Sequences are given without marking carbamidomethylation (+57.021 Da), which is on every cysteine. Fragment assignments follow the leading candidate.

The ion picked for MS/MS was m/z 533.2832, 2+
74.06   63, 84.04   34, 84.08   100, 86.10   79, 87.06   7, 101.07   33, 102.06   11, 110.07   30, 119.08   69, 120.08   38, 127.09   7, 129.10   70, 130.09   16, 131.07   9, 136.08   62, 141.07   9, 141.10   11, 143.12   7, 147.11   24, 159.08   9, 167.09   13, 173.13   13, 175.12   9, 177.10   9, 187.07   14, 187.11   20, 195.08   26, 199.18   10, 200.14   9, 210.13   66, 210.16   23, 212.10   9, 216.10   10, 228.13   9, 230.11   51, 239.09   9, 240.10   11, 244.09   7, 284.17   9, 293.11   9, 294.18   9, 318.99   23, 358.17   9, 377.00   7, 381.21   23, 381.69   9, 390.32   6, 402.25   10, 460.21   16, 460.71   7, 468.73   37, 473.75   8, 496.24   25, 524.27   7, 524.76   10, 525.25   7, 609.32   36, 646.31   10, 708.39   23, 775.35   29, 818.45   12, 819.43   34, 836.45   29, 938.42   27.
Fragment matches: [(147.11, "y1 +K"), (294.18, "y2 +F"), (381.21, "y3 +S"), (496.24, "y4 +N(+0.98)"), (609.32, "y5 +L"), (708.39, "y6 +V"), (836.45, "y7 +Q"), (230.11, "b2 +TQ"), (358.17, "b3 +Q"), (129.10, "y1-H2O"), (130.09, "y1-NH3"), (818.45, "y7-H2O"), (819.43, "y7-NH3"), (473.75, "y8-H2O++"), (212.10, "b2-H2O"), (74.06, "a1"), (524.27, "precursor-H2O++"), (524.76, "precursor-NH3++"), (84.04, "immonium Q-NH3"), (84.08, "immonium K-NH3"), (86.10, "immonium L/I"), (101.07, "immonium Q"), (120.08, "immonium F"), (525.25, "precursor-NH3++ isotope")]
Assignment: TQQVLN(+0.98)SFK
P(correct): 99%
Modified residues: deamidation on N6
Calculated mass: 1064.5502 Da
Bonds covered: 7 of 8
Measured neutral mass: 1064.552 Da

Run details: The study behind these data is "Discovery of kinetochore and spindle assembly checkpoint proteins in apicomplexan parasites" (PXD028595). Species of origin: Plasmodium berghei anka. Experimental condition: strain: ANKA; extract: immunoprecipitation (on-bead digest). Instrument of acquisition: Q Exactive HF.